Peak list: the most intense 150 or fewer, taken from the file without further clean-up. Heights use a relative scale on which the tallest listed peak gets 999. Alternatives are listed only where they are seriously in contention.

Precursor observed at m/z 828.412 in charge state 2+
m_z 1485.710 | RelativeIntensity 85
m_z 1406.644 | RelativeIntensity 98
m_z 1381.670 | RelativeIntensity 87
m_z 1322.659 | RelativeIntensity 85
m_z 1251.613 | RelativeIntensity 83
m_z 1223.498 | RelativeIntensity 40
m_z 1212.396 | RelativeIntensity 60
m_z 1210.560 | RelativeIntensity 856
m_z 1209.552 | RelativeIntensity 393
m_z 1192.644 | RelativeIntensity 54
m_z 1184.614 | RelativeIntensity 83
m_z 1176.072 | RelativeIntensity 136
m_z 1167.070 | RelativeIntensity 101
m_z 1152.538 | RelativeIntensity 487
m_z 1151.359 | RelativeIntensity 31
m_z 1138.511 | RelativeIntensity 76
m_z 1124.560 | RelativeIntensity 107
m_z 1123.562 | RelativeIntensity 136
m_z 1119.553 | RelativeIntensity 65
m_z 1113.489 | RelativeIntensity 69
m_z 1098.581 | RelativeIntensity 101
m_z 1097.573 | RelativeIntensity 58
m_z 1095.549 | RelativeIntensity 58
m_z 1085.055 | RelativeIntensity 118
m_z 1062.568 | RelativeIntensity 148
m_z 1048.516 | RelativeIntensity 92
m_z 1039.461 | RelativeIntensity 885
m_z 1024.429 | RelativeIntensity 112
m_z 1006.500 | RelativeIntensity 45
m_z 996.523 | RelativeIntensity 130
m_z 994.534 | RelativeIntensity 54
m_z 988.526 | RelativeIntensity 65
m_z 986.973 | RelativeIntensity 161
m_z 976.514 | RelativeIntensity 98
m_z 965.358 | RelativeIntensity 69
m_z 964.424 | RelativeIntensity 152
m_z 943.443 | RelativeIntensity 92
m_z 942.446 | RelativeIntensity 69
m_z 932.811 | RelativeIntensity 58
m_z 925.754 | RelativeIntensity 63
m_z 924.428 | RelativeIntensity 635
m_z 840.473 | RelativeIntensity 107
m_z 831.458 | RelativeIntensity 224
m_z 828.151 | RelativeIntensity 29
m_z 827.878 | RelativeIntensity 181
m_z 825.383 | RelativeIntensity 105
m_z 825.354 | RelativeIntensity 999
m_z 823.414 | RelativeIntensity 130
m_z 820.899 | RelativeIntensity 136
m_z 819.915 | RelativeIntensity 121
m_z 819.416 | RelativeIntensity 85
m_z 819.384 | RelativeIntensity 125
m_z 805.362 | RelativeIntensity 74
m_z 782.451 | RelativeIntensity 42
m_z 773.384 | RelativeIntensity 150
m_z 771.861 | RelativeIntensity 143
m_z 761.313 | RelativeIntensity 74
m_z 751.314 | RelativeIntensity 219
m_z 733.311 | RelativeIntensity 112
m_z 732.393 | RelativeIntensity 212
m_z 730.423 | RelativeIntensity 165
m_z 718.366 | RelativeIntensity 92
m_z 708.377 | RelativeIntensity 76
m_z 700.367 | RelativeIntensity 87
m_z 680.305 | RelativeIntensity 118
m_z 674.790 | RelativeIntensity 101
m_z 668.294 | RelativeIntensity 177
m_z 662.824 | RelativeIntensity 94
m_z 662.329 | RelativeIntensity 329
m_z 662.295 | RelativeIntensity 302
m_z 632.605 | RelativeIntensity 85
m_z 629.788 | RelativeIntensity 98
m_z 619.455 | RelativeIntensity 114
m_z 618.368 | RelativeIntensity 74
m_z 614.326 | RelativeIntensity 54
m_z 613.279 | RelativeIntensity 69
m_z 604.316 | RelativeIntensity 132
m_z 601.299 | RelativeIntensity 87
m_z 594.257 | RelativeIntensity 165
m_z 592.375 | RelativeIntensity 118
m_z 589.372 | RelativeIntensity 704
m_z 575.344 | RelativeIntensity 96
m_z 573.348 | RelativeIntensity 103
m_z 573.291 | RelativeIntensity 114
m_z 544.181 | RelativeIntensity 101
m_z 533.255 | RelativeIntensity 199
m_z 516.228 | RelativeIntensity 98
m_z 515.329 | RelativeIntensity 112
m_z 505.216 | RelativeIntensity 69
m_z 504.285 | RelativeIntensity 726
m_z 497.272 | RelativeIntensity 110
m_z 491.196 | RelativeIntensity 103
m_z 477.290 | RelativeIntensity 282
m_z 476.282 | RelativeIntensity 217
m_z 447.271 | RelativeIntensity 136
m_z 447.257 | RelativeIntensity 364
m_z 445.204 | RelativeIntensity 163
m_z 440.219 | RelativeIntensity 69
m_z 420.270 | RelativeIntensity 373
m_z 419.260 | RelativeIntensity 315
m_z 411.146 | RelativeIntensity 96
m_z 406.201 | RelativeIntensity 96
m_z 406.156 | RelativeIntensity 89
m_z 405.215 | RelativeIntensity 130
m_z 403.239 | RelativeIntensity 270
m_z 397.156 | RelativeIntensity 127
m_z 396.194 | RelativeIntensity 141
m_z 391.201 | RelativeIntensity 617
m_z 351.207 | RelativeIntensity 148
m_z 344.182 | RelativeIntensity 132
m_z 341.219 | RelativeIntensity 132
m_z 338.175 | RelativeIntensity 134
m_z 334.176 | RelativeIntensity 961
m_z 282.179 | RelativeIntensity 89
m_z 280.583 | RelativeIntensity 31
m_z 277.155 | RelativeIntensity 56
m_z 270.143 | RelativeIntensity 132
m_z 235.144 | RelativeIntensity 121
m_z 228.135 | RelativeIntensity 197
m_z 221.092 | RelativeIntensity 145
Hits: {"IGYLGIDVYEQEEK": 0.99}
Mods: none | Calculated monoisotopic mass: 1654.8090 Da | Neutral mass: 1654.809 Da | Order not fixed by the main ion series: E12-K14
Ion assignments: 533.255 y4 | 662.295 y5 | 825.354 y6 | 924.428 y7 | 1039.461 y8 | 1152.538 y9 | 1209.552 y10 | 1322.659 y11 | 1485.710 y12 | 771.861 y13 2+ | 334.176 b3 | 447.257 b4 | 504.285 b5 | 732.393 b7 | 831.458 b8 | 994.534 b9 | 1123.562 b10 | 1251.613 b11 | 516.228 y4-NH3 | 976.514 b9-H2O | 476.282 a5 | 819.416 precursor-H2O 2+ | 819.915 precursor-NH3 2+ | 1124.560 b10 13C

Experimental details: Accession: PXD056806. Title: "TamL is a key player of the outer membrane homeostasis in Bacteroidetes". Organism(s): Flavobacterium johnsoniae. Conditions of this sample: medium: CYE medium. The peptides result from digestion with trypsin. Instrument: timsTOF Pro.